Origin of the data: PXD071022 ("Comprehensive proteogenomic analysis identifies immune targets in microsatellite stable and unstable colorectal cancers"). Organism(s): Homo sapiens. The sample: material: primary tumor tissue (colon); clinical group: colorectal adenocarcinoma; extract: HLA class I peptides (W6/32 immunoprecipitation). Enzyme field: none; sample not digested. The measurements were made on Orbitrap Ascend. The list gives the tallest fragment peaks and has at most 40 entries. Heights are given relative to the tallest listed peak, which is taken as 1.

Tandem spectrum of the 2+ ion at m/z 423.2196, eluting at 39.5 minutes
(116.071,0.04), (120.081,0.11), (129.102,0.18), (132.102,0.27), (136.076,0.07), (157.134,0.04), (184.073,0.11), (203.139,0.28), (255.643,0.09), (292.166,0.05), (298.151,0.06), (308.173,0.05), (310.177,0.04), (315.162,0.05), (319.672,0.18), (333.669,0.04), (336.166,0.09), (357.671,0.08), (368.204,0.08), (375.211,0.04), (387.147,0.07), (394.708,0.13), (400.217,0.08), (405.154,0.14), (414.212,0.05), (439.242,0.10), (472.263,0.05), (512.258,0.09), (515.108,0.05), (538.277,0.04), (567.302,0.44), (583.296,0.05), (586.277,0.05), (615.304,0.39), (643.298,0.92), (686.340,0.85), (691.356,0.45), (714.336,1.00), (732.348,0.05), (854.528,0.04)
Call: GPGRSGMAL, probability 99%
Formula: C34H60N12O11S
Calculated mass: 844.4225 Da
Error: +2.5 ppm
Cleavages seen: 6 of 8
From protein: CD109 antigen (CD109, Q6YHK3)
Residues: 1307-1315
Precursor neutral mass: 844.425 Da
Annotation: [(132.102, "y1"), (203.139, "y2"), (691.356, "y7"), (394.708, "y8^2"), (368.204, "b4"), (512.258, "b6"), (643.298, "b7"), (714.336, "b8"), (357.671, "b8^2"), (615.304, "a7"), (686.340, "a8"), (414.212, "parent-H2O^2"), (586.277, "int(PGRSGM)")]